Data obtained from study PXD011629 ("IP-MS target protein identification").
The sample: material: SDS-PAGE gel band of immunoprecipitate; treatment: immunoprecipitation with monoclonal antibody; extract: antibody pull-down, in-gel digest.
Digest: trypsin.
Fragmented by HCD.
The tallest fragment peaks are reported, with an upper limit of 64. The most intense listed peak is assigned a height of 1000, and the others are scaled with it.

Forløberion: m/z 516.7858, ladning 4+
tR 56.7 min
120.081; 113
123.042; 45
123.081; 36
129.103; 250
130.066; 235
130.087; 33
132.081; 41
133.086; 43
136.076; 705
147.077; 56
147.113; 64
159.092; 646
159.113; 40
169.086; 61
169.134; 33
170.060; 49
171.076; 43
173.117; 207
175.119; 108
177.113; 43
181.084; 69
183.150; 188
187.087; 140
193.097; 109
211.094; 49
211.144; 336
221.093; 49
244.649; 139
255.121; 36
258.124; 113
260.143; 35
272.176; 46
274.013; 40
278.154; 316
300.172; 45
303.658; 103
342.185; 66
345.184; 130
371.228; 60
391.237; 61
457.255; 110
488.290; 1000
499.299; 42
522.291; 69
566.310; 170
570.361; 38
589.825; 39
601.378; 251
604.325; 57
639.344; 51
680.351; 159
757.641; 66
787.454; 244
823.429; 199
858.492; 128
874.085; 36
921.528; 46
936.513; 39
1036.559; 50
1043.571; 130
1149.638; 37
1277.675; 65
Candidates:
  KKEALETSVGYAWLPLMK (0.99)
Mods: none
Molecular formula: C96H154N22O26S
Monoisotopic mass: 2063.1125 Da
Intensity explained: 65%
Bond coverage: 10 of 17
Observed mass: 2063.114 Da
Stretches of unproven order: E3-L5, E6-G10
Fragment assignments:
b2(2+)	129.103
y1-17	130.087
immonium Y	136.076
y1	147.113
immonium W	159.092
int LP-28	183.150
int GY-28	193.097
int LP	211.144
int GY	221.093
y4(2+)	244.649
int AW	258.124
y2-18	260.143
int WL-28	272.176
y2	278.154
int WL	300.172
int PLM	342.185
y3	391.237
y4	488.290
b10(2+)	522.291
b5	570.361
y5	601.378
b12(2+)	639.344
y6	787.454
y7	858.492
b10	1043.571
b12	1277.675
Apparently also in the isolation window: SSNLLDLKNPFFR (3+), giving y1 175.119, y4 566.310, y5 680.351, y7 921.528, y8 1036.559, y9 1149.638